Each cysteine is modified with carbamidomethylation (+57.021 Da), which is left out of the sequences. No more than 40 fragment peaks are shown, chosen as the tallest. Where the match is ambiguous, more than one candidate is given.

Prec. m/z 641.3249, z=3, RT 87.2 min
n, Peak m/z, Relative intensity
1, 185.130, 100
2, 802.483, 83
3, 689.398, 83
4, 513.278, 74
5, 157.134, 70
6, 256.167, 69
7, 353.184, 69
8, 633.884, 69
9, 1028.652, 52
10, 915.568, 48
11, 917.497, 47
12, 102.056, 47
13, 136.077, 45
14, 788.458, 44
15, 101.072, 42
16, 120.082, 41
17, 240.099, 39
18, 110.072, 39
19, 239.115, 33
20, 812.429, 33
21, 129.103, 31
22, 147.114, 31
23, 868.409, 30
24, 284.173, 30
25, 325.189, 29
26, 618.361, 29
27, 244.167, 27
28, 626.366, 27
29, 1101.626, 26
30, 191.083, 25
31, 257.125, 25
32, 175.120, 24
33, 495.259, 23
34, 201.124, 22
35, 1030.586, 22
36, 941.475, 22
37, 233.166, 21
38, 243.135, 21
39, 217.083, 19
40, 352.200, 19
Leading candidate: VPQSTPEELEDAIASAHK
Confidence: probable
Modified residues: none
Formula: C82H132N22O31
Theoretical neutral mass: 1920.9429 Da
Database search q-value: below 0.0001
Measured neutral mass: 1920.953 Da
Peak assignments: 101.072 = imm(Q) | 102.056 = imm(E) | 110.072 = imm(H) | 129.103 = y1-18 | 147.114 = y1 | 256.167 = internal AIA | 284.173 = y2 | 325.189 = b3 | 495.259 = b5-18 | 513.278 = y5 | 626.366 = y6 | 812.429 = y8 | 868.409 = b8 | 941.475 = y9

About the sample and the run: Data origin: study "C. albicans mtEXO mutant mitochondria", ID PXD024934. Organism(s): Candida albicans. Sample conditions: material: isolated mitochondria; extract: FASP trypsin digest. Proteolysis was carried out with trypsin. Mass spectrometer: LTQ Orbitrap Elite. Fragmentation method: HCD.